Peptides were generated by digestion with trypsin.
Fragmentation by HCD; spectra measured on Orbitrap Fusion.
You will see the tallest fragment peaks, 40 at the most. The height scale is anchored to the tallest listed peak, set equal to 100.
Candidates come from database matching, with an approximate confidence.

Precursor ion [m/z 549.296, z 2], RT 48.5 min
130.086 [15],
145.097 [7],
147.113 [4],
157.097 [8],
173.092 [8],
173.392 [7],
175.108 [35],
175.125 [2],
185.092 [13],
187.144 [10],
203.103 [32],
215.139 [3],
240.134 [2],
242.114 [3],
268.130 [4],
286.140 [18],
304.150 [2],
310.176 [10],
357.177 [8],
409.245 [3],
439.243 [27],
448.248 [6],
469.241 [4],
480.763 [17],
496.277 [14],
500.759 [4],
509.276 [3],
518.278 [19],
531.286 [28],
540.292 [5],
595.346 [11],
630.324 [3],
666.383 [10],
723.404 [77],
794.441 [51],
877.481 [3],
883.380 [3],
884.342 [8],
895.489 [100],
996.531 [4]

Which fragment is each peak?
mz,ion
130.086,y1-NH3
145.097,internal TA-CO
147.113,y1
173.092,internal TA
175.108,a2
185.092,b2-H2O
203.103,b2
286.140,b3-H2O
304.150,b3
310.176,y2
357.177,b4-H2O
409.245,y3
439.243,y9-H2O^2
448.248,y9^2
496.277,y4
540.292,p-H2O^2
595.346,y5
666.383,y6
723.404,y7
794.441,y8
877.481,y9-H2O
895.489,y9
996.531,y10

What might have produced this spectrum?
#1 TTTAGAVSVYK	99%

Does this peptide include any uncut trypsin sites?
Count: 0.